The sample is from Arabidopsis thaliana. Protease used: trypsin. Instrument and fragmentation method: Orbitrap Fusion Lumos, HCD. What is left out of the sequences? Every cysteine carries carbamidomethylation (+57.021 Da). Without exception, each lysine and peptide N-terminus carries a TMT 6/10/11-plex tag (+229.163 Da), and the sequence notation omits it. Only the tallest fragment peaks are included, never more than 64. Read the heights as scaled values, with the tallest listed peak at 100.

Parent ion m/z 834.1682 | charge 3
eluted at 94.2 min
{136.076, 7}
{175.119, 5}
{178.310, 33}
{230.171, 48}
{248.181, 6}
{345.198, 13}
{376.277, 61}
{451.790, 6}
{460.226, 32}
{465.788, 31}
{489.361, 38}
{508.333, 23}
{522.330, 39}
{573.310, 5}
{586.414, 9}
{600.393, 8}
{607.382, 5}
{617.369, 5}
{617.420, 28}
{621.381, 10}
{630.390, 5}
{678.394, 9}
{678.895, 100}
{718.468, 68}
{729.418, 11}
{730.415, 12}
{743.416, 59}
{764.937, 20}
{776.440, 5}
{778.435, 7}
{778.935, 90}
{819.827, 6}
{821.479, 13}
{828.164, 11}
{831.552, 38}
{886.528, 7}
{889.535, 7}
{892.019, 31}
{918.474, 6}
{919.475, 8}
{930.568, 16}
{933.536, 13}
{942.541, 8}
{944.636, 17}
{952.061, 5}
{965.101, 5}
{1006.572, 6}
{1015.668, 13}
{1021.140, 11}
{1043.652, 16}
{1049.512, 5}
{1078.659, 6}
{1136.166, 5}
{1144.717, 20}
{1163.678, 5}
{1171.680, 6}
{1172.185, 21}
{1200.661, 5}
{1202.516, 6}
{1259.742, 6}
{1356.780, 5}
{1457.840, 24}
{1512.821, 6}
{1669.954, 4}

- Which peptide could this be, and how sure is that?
  DDLKLPTDEALLTQLK 0.99

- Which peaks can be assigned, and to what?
  230.171 cleaved tag, 345.198 b1+, 376.277 y1+, 460.226 b2+, 465.788 b4++, 489.361 y2+, 522.330 b5++, 573.310 b3+, 600.393 y3-NH3+, 617.420 y3+, 621.381 b7++, 678.895 b8++, 718.468 y4+, 743.416 b9++, 778.935 b10++, 828.164 precursor-H2O+++, 831.552 y5+, 892.019 b12++, 930.568 b4+, 933.536 b13-H2O++, 942.541 b13++, 944.636 y6+, 1006.572 b14++, 1015.668 y7+, 1021.140 y14++, 1043.652 b5+, 1078.659 y15++, 1144.717 y8+, 1259.742 y9+, 1356.780 b8+, 1457.840 y11+, 1669.954 b11+